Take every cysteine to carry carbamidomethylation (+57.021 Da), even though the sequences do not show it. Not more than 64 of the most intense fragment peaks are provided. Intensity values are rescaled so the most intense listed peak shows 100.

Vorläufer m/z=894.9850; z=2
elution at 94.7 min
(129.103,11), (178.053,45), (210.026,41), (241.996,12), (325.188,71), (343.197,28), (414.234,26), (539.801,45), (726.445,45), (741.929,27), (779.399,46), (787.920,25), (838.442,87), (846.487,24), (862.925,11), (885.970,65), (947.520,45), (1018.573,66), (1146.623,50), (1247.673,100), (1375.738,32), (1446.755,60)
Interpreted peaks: 846.49 [y7] | 947.52 [y8] | 1018.57 [y9] | 1146.62 [y10] | 1247.67 [y11] | 1375.74 [y12] | 1446.76 [y13] | 787.92 [y14(2+)] | 838.44 [y15(2+)] | 343.20 [b3] | 414.23 [b4] | 129.10 [y1-H2O] | 779.40 [y14-NH3(2+)] | 325.19 [b3-H2O] | 885.97 [precursor-H2O(2+)]
Proposed peptides:
1. ITQAQTQATGPLRFEK (secure)
Mods: none
Chemical formula: C78H129N23O25
Monoisotopic mass: 1787.9530 Da
Bonds covered: 9 of 15
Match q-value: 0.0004
From protein: Lipoprotein (PP_0512, Q88QI1)
Position in protein: 118-133
Species: Pseudomonas putida
Precursor neutral mass: 1787.955 Da
Residues the ladder does not order: G10-K16

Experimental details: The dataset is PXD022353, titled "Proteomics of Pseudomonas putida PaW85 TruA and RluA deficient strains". This one is from Pseudomonas putida KT2440. The sample: strain: PaW85 (KT2440 isogenic); material: whole cells; genotype: wild type; medium: M9 glucose + casamino acids; time: mid-log phase. Enzymatic digestion was performed using trypsin. Measurements were performed with LTQ Orbitrap XL as the instrument.